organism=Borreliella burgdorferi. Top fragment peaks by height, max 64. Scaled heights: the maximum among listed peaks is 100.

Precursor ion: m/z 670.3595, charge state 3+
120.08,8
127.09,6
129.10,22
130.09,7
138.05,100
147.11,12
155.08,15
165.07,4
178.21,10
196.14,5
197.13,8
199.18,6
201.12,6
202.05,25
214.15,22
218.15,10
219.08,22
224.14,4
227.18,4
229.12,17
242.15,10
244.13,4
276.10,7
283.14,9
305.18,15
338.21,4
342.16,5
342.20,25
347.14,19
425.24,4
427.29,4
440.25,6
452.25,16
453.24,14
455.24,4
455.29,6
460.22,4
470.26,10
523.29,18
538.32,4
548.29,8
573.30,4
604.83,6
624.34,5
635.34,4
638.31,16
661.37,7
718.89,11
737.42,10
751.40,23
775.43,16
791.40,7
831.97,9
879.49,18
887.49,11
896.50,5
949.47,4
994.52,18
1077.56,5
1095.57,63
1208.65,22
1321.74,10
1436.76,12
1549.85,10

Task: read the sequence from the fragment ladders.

The precursor appears at m/z 670.3595 with charge 3+; its neutral mass is 2008.057 Da.

y series, read from the C-terminus, starting from water plus a proton (19.018):
y1 147.11: +128.09 = K
y2 218.15: +71.04 = A
y3 305.18: +87.03 = S
y4 452.25: +147.07 = F
y5 523.29: +71.04 = A
y6 638.31: +115.02 = D
y7 751.40: +113.09 = L/I
y8 879.49: +128.09 = K
y9 994.52: +115.03 = D
y10 1095.57: +101.05 = T
y11 1208.65: +113.08 = L/I
y12 1321.74: +113.09 = L/I
y13 1436.76: +115.02 = D
y14 1549.85: +113.09 = L/I
Gap from the last y ion to MH+: 459.21 = unidentified residues

b series, read from the N-terminus, beginning at a proton (1.007):
b2 219.08: +218.07 = tentatively A + M(+15.99), or M + S, order unknown
b3 347.14: +128.06 = Q
b4 460.22: +113.08 = L/I

These singly charged ions give only part of the sequence: [gap 218.07]QLLDLLTDKLDAFSAK. Each L may be isoleucine.

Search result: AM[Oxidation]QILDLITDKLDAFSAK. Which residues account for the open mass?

- AM[Oxidation]: calculated 218.073, observed 218.07
Whole peptide: calculated 2008.055 Da, measured 2008.057.

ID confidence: confident, 99%
Matched peaks: 1095.57 is y10, 342.20 is internal-ILD, 751.40 is y7, 129.10 is y1-H2O, 1208.65 is y11, 219.08 is b2, 214.15 is internal-QI-CO, 347.14 is b3, 994.52 is y9, 879.49 is y8, 523.29 is y5, 229.12 is internal-LD, 638.31 is y6, 452.25 is y4, 775.43 is y14 2+, 155.08 is b2-CH4SO, 305.18 is y3, 147.11 is y1, 1436.76 is y13, 718.89 is y13 2+, 1321.74 is y12, 218.15 is y2, 242.15 is internal-QI, 737.42 is b7-CH4SO, 1549.85 is y14, 470.26 is internal-QILD, 831.97 is y15 2+, 283.14 is b3-CH4SO, 548.29 is y10 2+, 120.08 is F immonium, 130.09 is y1-NH3, 661.37 is y12 2+, 276.10 is internal-M[Oxidation]Q, 199.18 is internal-IL-CO, 201.12 is y2-NH3, 604.83 is y11 2+, 440.25 is y8 2+, 455.29 is internal-ILDL, 624.34 is b6-CH4SO, 1077.56 is y10-H2O, 227.18 is internal-IL, 460.22 is b4, 244.13 is internal-DK